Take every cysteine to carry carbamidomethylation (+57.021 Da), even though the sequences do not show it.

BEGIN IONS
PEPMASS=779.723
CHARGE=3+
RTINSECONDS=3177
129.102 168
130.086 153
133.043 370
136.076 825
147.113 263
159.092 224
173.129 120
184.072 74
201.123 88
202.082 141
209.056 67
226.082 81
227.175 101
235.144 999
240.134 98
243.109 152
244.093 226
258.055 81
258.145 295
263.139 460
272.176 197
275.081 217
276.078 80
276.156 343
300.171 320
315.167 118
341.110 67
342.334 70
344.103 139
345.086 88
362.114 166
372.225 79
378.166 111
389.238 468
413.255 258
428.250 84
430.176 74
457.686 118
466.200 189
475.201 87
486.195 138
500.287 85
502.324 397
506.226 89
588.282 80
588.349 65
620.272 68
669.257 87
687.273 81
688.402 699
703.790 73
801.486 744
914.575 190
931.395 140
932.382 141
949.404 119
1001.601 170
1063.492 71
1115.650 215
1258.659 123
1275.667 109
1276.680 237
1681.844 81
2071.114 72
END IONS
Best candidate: YVDQNQNSICNSLLWLIEK
Conf.: 50%
Could also be: YVDQNQNSICNSLLWLLEK (prob. 50%)
Precursor neutral mass: 2336.147 Da
Fragment matches for the first candidate:
| m/z | ion |
|---|---|
| 235.144 | a2 |
| 136.076 | imm(Y) |
| 801.486 | y6 |
| 688.402 | y5 |
| 389.238 | y3 |
| 263.139 | b2 |
| 502.324 | y4 |
| 133.043 | imm(C(cam)) |
| 276.156 | y2 |
| 300.171 | int(LW) |
| 258.145 | y2-H2O |
| 147.113 | y1 |
| 413.255 | int(LLW) |
| 244.093 | int(DQ) |
| 159.092 | imm(W) |
| 275.081 | int(CN) |
| 1115.650 | y9 |
| 272.176 | int(LW-CO) |
| 914.575 | y7 |
| 1001.601 | y8 |
| 129.102 | y1-H2O |
| 362.114 | int(CNS) |
| 130.086 | y1-NH3 |
| 243.109 | int(QN) |
| 932.382 | b8-NH3 |
| 202.082 | int(NS) |
| 931.395 | b8-H2O |
| 344.103 | int(CNS-H2O) |
| 486.195 | int(DQNQ) |
| 1258.659 | y10-NH3 |
| 173.129 | int(SI-CO) |
| 949.404 | b8 |
| 315.167 | int(NSI) |
| 378.166 | b3 |
| 1275.667 | y10 |
| 227.175 | int(LL) |
| 506.226 | b4 |
| 201.123 | int(SI) |
| 500.287 | int(SLLW) |
| 428.250 | int(NSLL) |
| 184.072 | int(NS-H2O) |
| 620.272 | b5 |

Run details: The peptides result from digestion with trypsin. Note that the instrument was Q Exactive.